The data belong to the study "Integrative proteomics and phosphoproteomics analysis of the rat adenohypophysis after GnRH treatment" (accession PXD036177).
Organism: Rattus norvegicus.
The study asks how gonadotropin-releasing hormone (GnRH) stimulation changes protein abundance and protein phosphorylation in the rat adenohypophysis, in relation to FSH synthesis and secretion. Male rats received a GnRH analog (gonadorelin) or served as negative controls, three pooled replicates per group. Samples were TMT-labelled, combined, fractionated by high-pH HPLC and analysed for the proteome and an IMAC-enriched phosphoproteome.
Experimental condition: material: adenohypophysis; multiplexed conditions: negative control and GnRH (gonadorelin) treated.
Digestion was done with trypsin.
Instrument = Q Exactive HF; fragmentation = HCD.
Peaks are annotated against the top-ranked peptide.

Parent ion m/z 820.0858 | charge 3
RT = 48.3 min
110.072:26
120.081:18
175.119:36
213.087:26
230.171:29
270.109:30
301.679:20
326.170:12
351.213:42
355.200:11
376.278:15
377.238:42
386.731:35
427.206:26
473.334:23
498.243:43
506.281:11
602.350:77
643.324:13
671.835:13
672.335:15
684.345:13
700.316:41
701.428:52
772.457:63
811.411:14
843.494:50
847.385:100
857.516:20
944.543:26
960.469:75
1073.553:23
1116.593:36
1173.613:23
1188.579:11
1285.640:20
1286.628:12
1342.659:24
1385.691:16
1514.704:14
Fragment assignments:
m/z 175.119: y1
m/z 427.206: y3
m/z 498.243: y4
m/z 700.316: y5
m/z 847.385: y6
m/z 960.469: y7
m/z 1073.553: y8
m/z 1188.579: y9
m/z 1285.640: y10
m/z 643.324: y10++
m/z 1342.659: y11
m/z 671.835: y11++
m/z 1514.704: y13
m/z 377.238: b1
m/z 602.350: b3
m/z 772.457: b5
m/z 843.494: b6
m/z 944.543: b7
m/z 1116.593: b9
m/z 1173.613: b10
m/z 1385.691: b12
m/z 213.087: int. PD
m/z 270.109: int. DGP
m/z 326.170: int. PDI
m/z 110.072: H immonium
m/z 120.081: F immonium
m/z 230.171: cleaved tag
m/z 672.335: y11++ iso1
ID: (+229.16)-FPQVAATGDGPDIIFW(+15.99)AHDR
P(correct): 90%
Theoretical neutral mass: 2457.2280 Da; Precursor error: +3.1 ppm; Intensity explained: 78%; Bonds covered: 15 of 19; Protein match: Maltose/maltodextrin-binding periplasmic protein (malE, P0AEX9); Residues: 73-92; Species: Escherichia coli